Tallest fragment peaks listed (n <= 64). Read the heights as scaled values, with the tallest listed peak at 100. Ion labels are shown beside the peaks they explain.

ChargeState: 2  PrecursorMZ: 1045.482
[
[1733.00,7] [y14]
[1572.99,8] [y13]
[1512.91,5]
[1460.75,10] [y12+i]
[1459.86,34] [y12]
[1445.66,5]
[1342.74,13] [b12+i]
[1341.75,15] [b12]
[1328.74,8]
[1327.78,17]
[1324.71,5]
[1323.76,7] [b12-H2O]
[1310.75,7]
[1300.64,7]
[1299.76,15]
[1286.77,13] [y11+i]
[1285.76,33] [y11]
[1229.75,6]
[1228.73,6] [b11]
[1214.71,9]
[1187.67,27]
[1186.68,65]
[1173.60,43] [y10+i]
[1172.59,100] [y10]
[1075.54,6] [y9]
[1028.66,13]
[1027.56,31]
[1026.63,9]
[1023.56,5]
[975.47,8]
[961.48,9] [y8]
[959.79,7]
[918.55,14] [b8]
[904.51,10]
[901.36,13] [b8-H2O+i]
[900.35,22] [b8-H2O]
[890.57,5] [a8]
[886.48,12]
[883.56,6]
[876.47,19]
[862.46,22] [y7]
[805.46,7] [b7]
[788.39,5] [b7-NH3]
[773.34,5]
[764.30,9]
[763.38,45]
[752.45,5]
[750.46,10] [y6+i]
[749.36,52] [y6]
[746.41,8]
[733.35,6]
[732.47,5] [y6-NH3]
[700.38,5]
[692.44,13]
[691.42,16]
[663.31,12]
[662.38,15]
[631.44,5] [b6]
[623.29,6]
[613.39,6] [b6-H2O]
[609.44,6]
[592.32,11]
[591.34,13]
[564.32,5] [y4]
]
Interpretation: ATGQC(cam)LC(pam)LPNVIGQNC(cam)DR (0.90)
Molecular formula: C83H140N28O29S3
Calculated mass: 2088.9503 Da
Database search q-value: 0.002
Organism: Homo sapiens
Order taken from the database: A1-Q4, G13-Q14, N15-R18

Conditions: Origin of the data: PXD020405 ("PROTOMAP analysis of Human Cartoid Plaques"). Species sampled: Homo sapiens. Experimental condition: material: carotid atherosclerotic plaque tissue; clinical group: carotid atherosclerosis; method: SDS-PAGE in-gel tryptic digest, label-free LC-MS/MS; fraction: gel band 3. Proteins were proteolysed with trypsin. The method of fragmentation was CID. Fragment masses are of low resolution, good to about 0.5 m/z.